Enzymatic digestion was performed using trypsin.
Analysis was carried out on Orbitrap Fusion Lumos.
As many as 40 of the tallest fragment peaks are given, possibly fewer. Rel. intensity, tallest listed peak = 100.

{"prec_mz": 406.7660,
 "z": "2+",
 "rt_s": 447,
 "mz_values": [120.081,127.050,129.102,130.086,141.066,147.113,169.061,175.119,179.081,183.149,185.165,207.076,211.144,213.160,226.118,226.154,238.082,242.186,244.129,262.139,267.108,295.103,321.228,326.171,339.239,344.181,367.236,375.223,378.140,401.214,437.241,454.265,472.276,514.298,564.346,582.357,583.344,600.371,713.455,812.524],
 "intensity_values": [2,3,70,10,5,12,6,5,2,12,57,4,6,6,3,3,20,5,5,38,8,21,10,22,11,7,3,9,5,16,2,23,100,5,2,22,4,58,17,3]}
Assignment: LVKPVEK, probability 65%; something else, probability 35%
Matched peaks: 129.10 y1-H2O, 130.09 y1-NH3, 147.11 y1, 185.17 a2, 211.14 b4-NH3++, 213.16 b2, 226.15 int. KP, 326.17 int. PVE, 375.22 y3, 454.27 y4-H2O, 472.28 y4, 582.36 y5-H2O, 583.34 y5-NH3, 600.37 y5, 812.52 parent